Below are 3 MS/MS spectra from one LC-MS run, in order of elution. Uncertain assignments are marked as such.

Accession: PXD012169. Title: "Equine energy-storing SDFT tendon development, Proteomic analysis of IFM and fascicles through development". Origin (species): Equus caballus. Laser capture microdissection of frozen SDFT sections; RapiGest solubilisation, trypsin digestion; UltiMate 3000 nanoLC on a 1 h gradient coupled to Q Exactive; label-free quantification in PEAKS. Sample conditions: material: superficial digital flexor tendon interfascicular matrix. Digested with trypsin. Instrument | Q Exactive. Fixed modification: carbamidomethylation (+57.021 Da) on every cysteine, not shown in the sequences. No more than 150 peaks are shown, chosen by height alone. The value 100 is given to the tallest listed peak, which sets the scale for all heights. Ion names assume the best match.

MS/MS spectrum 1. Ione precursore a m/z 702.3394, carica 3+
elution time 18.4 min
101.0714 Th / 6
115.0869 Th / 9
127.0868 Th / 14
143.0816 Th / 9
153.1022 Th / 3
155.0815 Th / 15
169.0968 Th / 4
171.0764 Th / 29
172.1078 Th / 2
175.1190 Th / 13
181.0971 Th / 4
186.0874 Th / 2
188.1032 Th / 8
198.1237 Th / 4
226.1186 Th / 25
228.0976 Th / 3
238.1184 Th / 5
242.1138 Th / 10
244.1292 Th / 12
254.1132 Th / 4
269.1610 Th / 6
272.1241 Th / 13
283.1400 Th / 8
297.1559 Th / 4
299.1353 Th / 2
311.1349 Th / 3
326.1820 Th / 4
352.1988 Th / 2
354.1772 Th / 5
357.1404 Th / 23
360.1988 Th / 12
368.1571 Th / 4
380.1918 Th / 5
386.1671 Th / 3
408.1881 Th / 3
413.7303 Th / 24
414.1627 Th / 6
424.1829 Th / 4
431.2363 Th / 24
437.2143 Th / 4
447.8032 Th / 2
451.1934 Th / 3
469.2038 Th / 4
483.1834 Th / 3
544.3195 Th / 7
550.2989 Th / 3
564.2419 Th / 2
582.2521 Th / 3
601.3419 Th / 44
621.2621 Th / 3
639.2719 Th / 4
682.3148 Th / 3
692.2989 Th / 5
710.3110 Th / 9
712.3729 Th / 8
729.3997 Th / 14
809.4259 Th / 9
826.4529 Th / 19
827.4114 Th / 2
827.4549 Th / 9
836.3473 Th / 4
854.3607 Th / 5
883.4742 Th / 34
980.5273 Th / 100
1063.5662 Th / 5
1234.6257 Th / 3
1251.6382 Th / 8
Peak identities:
175.1190,y1
360.1988,y3
431.2363,y4
544.3195,y5
601.3419,y6
729.3997,y7
826.4529,y8
413.7303,y8++
883.4742,y9
980.5273,y10
1251.6382,y13
386.1671,b5
854.3607,b11
712.3729,y7-NH3
809.4259,y8-NH3
1063.5662,y11-H2O
1234.6257,y13-NH3
368.1571,b5-H2O
483.1834,b6-H2O
836.3473,b11-H2O
127.0868,internal GP-CO
143.0816,internal P[+15.9949]G-CO
155.0815,internal GP
169.0968,internal PA
171.0764,internal P[+15.9949]G
186.0874,internal QG
198.1237,internal PQ-CO
226.1186,internal PQ
242.1138,internal P[+15.9949]GA
254.1132,internal P[+15.9949]GT-H2O
272.1241,internal P[+15.9949]GT
283.1400,internal GPQ
297.1559,internal PAGA
299.1353,internal GAP[+15.9949]G
357.1404,internal P[+15.9949]GAD
380.1918,internal PGPQ
414.1627,internal P[+15.9949]GADG
437.2143,internal PGPQG
550.2989,internal PGPQGI
101.0714,immonium Q
827.4549,y8 13C
Putative peptide: GSP[+15.9949]GADGPAGAP[+15.9949]GTPGPQGIAGQR
Assignment confidence: uncertain, 60%

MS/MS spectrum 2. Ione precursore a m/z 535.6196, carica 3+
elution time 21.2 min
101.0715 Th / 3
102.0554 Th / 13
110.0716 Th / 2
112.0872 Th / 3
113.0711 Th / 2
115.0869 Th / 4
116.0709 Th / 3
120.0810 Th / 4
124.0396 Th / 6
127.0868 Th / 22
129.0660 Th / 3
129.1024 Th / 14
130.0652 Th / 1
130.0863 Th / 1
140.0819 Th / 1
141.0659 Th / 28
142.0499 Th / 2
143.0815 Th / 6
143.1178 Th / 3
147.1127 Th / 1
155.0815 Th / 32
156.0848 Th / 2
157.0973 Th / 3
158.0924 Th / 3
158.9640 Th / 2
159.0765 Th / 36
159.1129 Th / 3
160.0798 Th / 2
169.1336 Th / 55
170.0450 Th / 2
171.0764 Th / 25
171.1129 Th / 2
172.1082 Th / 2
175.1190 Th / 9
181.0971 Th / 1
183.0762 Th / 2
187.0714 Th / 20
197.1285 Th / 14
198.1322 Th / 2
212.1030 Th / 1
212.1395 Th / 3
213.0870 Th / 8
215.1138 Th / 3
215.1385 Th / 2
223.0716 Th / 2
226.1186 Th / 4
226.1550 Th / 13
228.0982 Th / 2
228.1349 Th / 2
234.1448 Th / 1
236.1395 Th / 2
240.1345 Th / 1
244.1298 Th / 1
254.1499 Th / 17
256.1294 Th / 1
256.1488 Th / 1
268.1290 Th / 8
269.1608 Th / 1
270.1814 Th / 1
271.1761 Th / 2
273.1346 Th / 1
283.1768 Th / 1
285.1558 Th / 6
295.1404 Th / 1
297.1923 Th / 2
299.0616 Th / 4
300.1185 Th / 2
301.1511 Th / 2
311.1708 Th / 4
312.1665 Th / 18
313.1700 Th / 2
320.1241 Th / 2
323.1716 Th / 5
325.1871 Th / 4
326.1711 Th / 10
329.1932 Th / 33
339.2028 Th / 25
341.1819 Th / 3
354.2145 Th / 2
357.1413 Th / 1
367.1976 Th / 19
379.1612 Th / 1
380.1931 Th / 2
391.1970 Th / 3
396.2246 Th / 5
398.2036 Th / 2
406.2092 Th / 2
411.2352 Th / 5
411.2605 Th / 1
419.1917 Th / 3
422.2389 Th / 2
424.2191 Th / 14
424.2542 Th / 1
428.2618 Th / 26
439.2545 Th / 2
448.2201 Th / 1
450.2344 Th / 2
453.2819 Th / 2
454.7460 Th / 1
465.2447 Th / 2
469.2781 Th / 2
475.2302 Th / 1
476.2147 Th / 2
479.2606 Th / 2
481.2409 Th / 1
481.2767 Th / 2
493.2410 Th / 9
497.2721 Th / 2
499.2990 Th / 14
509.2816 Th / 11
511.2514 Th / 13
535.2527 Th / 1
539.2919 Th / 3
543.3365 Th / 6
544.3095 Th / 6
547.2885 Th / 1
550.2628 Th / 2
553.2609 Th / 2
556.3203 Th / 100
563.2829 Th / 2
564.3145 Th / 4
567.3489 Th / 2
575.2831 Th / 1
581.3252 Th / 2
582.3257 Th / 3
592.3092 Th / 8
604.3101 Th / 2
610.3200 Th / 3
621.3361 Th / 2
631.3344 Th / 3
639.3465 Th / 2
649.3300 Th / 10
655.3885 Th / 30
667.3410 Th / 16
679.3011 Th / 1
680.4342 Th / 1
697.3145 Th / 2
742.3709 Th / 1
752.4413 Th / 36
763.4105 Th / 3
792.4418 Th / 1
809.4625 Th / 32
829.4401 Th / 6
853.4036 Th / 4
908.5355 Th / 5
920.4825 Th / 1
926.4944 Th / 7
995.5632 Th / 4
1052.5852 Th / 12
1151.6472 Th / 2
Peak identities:
175.1190,y1
329.1932,y3
428.2618,y4
499.2990,y5
556.3203,y6
655.3885,y7
752.4413,y8
809.4625,y9
908.5355,y10
995.5632,y11
1052.5852,y12
1151.6472,y13
187.0714,b2
300.1185,b3
357.1413,b4
553.2609,b6
697.3145,b8
853.4036,b10
158.0924,y1-NH3
312.1665,y3-NH3
411.2352,y4-NH3
539.2919,y6-NH3
792.4418,y9-NH3
679.3011,b8-H2O
159.0765,a2
101.0715,internal GA-CO
127.0868,internal GP-CO
129.0660,internal GA
129.1024,internal VG-CO
143.0815,internal P[+15.9949]G-CO
143.1178,internal AV-CO
155.0815,internal GP
157.0973,internal VG
169.1336,internal PV-CO
171.0764,internal P[+15.9949]G
171.1129,internal AV
197.1285,internal PV
226.1186,internal VGS-H2O
228.1349,internal VGA
244.1298,internal VGS
254.1499,internal GPV
268.1290,internal P[+15.9949]GP
285.1558,internal GAVG
301.1511,internal GSVG
311.1708,internal GPVG
325.1871,internal PVGA
341.1819,internal PVGS
367.1976,internal P[+15.9949]GPV
424.2191,internal P[+15.9949]GPVG
424.2542,internal PVGAV
481.2767,internal PVGAVG
497.2721,internal PVGSVG
511.2514,internal P[+15.9949]GPVGS
102.0554,immonium E
112.0872,immonium R-NH3
156.0848,internal GP 13C
160.0798,a2 13C
198.1322,internal PV 13C
313.1700,y3-NH3 13C
Putative peptide: GEP[+15.9949]GPVGSVGPVGAVGPR
Assignment confidence: favoured, 65%

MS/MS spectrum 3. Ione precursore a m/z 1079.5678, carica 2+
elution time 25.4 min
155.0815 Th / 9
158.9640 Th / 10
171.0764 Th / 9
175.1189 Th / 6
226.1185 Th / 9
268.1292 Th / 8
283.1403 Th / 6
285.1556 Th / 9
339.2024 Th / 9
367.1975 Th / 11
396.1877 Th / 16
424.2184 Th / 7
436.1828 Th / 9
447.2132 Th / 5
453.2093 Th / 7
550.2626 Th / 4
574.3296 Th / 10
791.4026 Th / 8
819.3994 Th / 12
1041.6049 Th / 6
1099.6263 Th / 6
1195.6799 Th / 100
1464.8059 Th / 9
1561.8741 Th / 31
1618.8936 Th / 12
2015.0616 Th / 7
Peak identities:
175.1189,y1
574.3296,y6
1041.6049,y11
1195.6799,y13
1464.8059,y16
1561.8741,y17
1618.8936,y18
155.0815,internal GP
171.0764,internal P[+15.9949]G
226.1185,internal PQ
268.1292,internal P[+15.9949]GP
283.1403,internal GPQ
367.1975,internal PP[+15.9949]GV
396.1877,internal P[+15.9949]GPQ
424.2184,internal P[+15.9949]GVPG
453.2093,internal P[+15.9949]GPQG
550.2626,internal P[+15.9949]GPQGP
Putative peptide: GSP[+15.9949]GPQGPP[+15.9949]GVPGPSGLIGITGAR
Assignment confidence: outside chance, 30%